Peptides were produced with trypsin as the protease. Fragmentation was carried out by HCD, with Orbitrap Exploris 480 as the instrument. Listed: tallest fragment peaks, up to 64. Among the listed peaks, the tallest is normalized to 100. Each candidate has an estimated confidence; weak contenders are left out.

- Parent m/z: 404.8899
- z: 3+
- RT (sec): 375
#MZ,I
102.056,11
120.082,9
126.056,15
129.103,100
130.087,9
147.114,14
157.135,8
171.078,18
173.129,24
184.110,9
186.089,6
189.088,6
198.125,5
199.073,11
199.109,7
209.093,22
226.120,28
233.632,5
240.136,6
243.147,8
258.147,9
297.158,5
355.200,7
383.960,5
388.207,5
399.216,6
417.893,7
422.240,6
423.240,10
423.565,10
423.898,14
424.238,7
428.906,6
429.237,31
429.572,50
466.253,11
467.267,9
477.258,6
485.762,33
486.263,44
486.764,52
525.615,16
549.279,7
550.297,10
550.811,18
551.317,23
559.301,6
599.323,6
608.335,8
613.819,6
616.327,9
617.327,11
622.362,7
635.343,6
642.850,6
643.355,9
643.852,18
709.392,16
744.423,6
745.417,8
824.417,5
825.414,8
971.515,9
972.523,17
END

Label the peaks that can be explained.
147.114 y1
422.240 y3
559.301 y4
616.327 y5
744.423 y6
485.762 y8 2+
243.147 b2
129.103 y1-H2O
130.087 y1-NH3
258.147 y2-NH3
477.258 y8-NH3 2+
226.120 b2-NH3
399.216 precursor-NH3 3+
102.056 imm. E
120.082 imm. F

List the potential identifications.
* NKPEKGHFQK (confidence 99%)

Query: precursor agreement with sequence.
Using the theoretical m/z of 404.8876, one obtains an error of +5.6 ppm.

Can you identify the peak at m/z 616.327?
The ion observed at m/z 616.327 is y5. It represents the last 5 residues (GHFQK), charge 1+.

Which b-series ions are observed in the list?
b2.